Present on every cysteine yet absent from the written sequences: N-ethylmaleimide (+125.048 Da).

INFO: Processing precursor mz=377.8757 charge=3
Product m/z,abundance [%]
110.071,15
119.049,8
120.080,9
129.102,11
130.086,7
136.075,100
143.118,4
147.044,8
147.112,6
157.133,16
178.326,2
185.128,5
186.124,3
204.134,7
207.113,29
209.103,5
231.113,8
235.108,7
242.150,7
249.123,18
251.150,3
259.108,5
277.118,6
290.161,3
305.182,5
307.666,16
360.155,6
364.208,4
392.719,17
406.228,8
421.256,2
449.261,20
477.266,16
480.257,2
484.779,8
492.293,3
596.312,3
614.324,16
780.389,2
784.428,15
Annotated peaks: 147.11 is y1 +K, 204.13 is y2 +G, 305.18 is y3 +T, 406.23 is y4 +T, 477.27 is y5 +A, 614.32 is y6 +H, 307.67 is y6++, 364.21 is y7++ +L, 784.43 is y8 +G, 392.72 is y8++, 449.26 is y9++ +L, 484.78 is y10++ +A, 235.11 is b2 +YA, 129.10 is y1-H2O, 130.09 is y1-NH3, 186.12 is y2-H2O, 596.31 is y6-H2O, 207.11 is a2, 157.13 is internal AL-CO, 185.13 is internal AL, 209.10 is internal HA, 242.15 is internal ALG, 251.15 is internal LH, 421.26 is internal LGLH, 110.07 is imm. H, 136.08 is imm. Y
Sequence: YALGLHATTGK - 99%
Modified residues: none; Molecular formula: C51H82N14O15; Cleavages seen: 10 of 10; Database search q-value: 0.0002; Measured neutral mass: 1130.605 Da; Order not shown by the fragments: none

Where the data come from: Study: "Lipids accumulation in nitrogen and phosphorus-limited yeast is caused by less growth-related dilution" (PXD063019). The study covers Yarrowia lipolytica and Rhodotorula toruloides. Sample details: strain: IFO0880; material: cells; method: label-free data-dependent acquisition, Orbitrap Fusion Lumos. The peptides come from proteins digested with trypsin. The experiment used HCD for fragmentation.